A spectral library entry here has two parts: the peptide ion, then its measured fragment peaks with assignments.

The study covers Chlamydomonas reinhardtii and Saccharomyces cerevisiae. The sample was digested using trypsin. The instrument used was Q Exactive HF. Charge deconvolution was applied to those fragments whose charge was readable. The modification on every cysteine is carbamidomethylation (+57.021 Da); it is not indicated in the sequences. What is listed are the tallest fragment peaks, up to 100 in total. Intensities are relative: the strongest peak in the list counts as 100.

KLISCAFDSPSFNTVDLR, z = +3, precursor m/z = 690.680
143.119;5%
147.113;15%
153.004;6%
157.097;13%
167.082;5%
169.134;10% [b3-H2O 2+]
171.113;5%
173.128;12%
175.119;51% [y1]
178.053;25%
183.113;8%
183.151;6%
185.093;12%
185.130;9%
186.124;9%
187.145;14%
194.030;7%
197.128;11%
197.165;7%
199.182;7%
201.124;11%
205.035;5%
210.026;52%
211.108;8%
212.042;5%
215.139;8%
216.099;6%
217.137;5%
219.150;17%
223.108;5%
225.386;13%
227.103;6%
228.134;22%
233.165;5%
240.097;8%
247.144;11%
248.068;6%
258.145;10%
260.114;42%
263.103;9%
288.203;100% [y2]
289.162;9%
296.194;5%
316.168;6%
317.108;6%
319.105;6% [internal SCA]
338.116;9%
355.269;15% [b3]
403.229;11% [y3]
427.164;12%
442.298;5% [b4]
452.768;9%
468.250;13%
473.283;11%
485.284;46%
489.277;11%
502.299;7% [y4]
518.171;8%
524.773;7% [y9 2+]
525.280;10%
581.195;8%
586.333;41%
588.345;9%
589.213;14%
602.333;6% [b5]
603.345;32% [y5]
618.854;9%
632.353;9%
642.372;7%
646.335;9%
672.353;7%
673.369;29% [b6]
700.366;15% [y6-NH3]
701.390;13%
714.386;21%
717.391;49% [y6]
766.458;8%
776.406;64%
806.400;24%
814.475;29%
820.433;13% [b7]
847.441;75% [y7-NH3]
850.410;6%
864.455;37% [y7]
875.430;8%
918.487;24%
919.476;22%
934.458;8% [y8-NH3]
935.464;26% [b8]
951.488;41% [y8]
1004.503;10%
1022.500;30% [b9]
1031.504;6% [y9-NH3]
1048.536;34% [y9]
1066.557;6%
1135.562;6% [y10]
1167.710;41%
1206.584;7% [b11]
1335.775;14%
1346.603;31%
How sure: very high

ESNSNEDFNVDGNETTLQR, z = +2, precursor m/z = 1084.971
166.966;4%
175.120;16% [y1]
178.054;18%
202.081;6% [internal SN]
210.026;13%
220.981;4%
244.096;8% [internal NE]
261.157;4%
295.103;6%
303.179;11% [y2]
313.114;10% [b3-H2O]
326.466;4%
372.148;5%
400.147;6% [b4-H2O]
416.259;12% [y3]
428.142;4%
468.205;5%
487.323;7%
497.159;5%
514.195;4% [b5-H2O]
515.170;5% [b5-NH3]
517.310;12% [y4]
581.290;5%
598.321;17%
618.357;18% [y5]
643.223;5% [b6-H2O]
644.211;5% [b6-NH3]
646.458;4%
667.201;4%
683.420;4%
711.402;11%
724.200;5%
747.397;5% [y6]
861.449;6% [y7]
918.462;78% [y8]
1033.493;100% [y9]
1067.587;5%
1132.562;36% [y10]
1133.550;8%
1204.622;4%
1229.572;8% [y11-NH3]
1246.604;52% [y11]
1393.683;29% [y12]
1394.669;8%
1459.525;5%
1490.634;5%
1491.719;5%
1508.701;42% [y13]
1637.741;9% [y14]
How sure: very high

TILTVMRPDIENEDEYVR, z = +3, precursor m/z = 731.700
157.097;3%
157.134;4%
158.092;3% [y1-NH3]
159.077;5%
169.134;14%
171.114;6%
172.073;3%
173.093;4%
173.129;7% [internal TV-CO]
174.056;3%
175.119;23% [y1]
178.053;15%
183.114;4% [internal TV-H2O]
183.150;5%
185.093;3% [internal PD-CO]
185.129;8%
185.165;16%
186.088;3%
187.072;3%
187.108;2%
187.144;68% [a2]
197.129;16% [b2-H2O]
199.182;6% [internal IL-CO]
200.104;2%
200.141;6%
201.123;9% [internal TV]
202.082;3%
204.136;4%
210.026;11%
211.145;4%
212.103;3%
213.088;3% [internal PD]
213.160;10%
214.119;3%
215.139;27% [b2]
216.098;4%
224.202;8%
225.123;3%
226.120;5%
227.176;3% [internal IL]
228.134;9%
229.118;3% [internal DI]
230.115;3%
233.165;4%
242.150;5%
256.166;7%
258.145;4%
261.160;6%
262.120;4%
283.141;4%
286.140;2%
296.196;6%
341.220;3%
437.248;6% [y3]
485.281;11%
488.260;3%
566.299;10% [y4]
567.289;3%
583.285;3%
586.329;7%
589.370;4%
602.348;4%
681.336;7%
689.369;5%
697.364;3%
700.340;3%
713.374;3%
714.374;10%
721.362;3%
723.337;4%
744.371;2%
768.360;4%
776.404;13%
813.436;8%
814.458;4%
833.374;14% [y13 2+]
847.444;5%
896.437;5%
910.475;4%
918.485;3%
924.406;4% [y7]
925.424;5%
934.436;11%
997.482;19%
1047.537;7%
1055.534;3%
1067.486;9%
1096.543;15%
1102.619;7%
1162.501;4%
1166.553;16% [y9]
1292.675;5%
1378.619;14% [y11]
1413.663;3%
1463.700;73%
1539.809;5%
1764.817;22% [y14]
1865.872;48% [y15]
1960.952;6% [y16-H2O]
1978.950;100% [y16]
How sure: very high

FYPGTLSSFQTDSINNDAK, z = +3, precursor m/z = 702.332
147.113;18% [y1]
155.082;13% [internal PG]
155.118;4%
157.135;5%
171.113;5%
173.093;5%
173.128;13%
175.119;16%
178.053;19%
183.113;5%
183.150;5%
185.165;10%
187.145;8% [internal TL-CO]
189.088;5% [internal TD-CO]
197.129;9% [internal TL-H2O]
199.109;5%
200.140;7% [y2-H2O]
201.123;13% [y2-NH3]
207.113;8%
210.025;22%
212.104;8%
213.088;5%
213.161;8%
214.119;5%
215.139;15% [internal TL]
217.082;7% [internal TD]
217.134;10%
218.151;22% [y2]
227.103;5%
228.134;11% [internal IN]
229.094;5% [internal NN]
230.077;4% [internal ND]
234.146;7%
238.119;21% [internal PGT-H2O]
242.151;5%
244.166;7%
245.113;84%
256.129;29% [internal PGT]
276.135;12% [internal FQ]
283.144;100% [a2]
301.115;4% [internal NDA]
311.138;14% [b2]
311.173;5%
323.207;6%
325.189;4%
333.176;8% [y3]
341.221;11%
344.119;7% [internal NND]
347.173;4%
351.204;10%
369.215;11% [internal PGTL]
392.183;8%
421.208;4%
430.263;5%
438.236;8%
447.219;17% [y4]
456.246;9% [internal PGTLS]
485.280;11%
489.233;21% [y9 2+]
507.254;10%
525.268;13%
527.212;5%
543.273;8% [internal PGTLSS]
544.236;18% [y5-NH3]
560.267;12%
561.263;68% [y5]
636.323;4%
654.318;5%
661.330;10% [b6-H2O]
666.361;6%
672.336;14%
674.345;25% [y6]
685.350;5%
689.367;5%
690.349;8%
693.349;5%
708.360;5%
761.380;55% [y7]
776.399;11%
779.365;8%
789.411;6%
818.403;16%
833.406;5%
834.409;12%
859.383;5% [y8-NH3]
875.504;16%
876.404;48% [y8]
878.421;8%
917.464;7%
919.443;5%
935.476;15%
947.488;8%
959.440;7% [y9-H2O]
977.453;67% [y9]
1057.513;6%
1070.473;10%
1088.489;20% [y10-NH3]
1105.505;7% [y10]
1155.568;9%
1426.626;5% [y13]
How sure: very high